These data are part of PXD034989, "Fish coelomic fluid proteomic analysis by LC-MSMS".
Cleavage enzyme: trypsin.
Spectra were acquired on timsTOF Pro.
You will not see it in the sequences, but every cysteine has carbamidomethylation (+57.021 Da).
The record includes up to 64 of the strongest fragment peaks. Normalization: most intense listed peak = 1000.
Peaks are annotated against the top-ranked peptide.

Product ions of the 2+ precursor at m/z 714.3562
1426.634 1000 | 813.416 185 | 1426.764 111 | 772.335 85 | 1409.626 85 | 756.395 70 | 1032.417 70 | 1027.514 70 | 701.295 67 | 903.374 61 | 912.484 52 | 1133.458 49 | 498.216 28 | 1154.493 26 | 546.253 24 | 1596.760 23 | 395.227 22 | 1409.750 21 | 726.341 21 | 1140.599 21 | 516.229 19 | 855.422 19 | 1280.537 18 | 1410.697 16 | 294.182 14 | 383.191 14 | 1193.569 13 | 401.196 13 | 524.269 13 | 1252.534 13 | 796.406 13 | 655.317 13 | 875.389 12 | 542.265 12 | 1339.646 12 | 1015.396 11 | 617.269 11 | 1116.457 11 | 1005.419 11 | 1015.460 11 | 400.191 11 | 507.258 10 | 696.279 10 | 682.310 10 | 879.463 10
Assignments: y4 (546.253); y6 (756.395); y7 (813.416); y8 (912.484); y9 (1027.514); y10 (1140.599); b4 (401.196); b5 (516.229); y7-NH3 (796.406); b4-H2O (383.191); b5-H2O (498.216)
Best candidate: EGTLDVGPLNEQR
Probability: 99%
PTMs: none
Monoisotopic mass: 1426.7052 Da
Precursor mass error: -5.2 ppm
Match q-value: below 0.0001
Measured neutral mass: 1426.698 Da
Order not fixed by the main ion series: E1-T3, P8-L9, N10-R13
Apparently also in the isolation window: RQDWDAMETFK, 2+, precursor 713.82. Ions: y3 (395.227); b3 (400.191); y4 (524.269); b5 (701.295); y6 (726.341); b6 (772.335); b7 (903.374); b8 (1032.417); b9 (1133.458)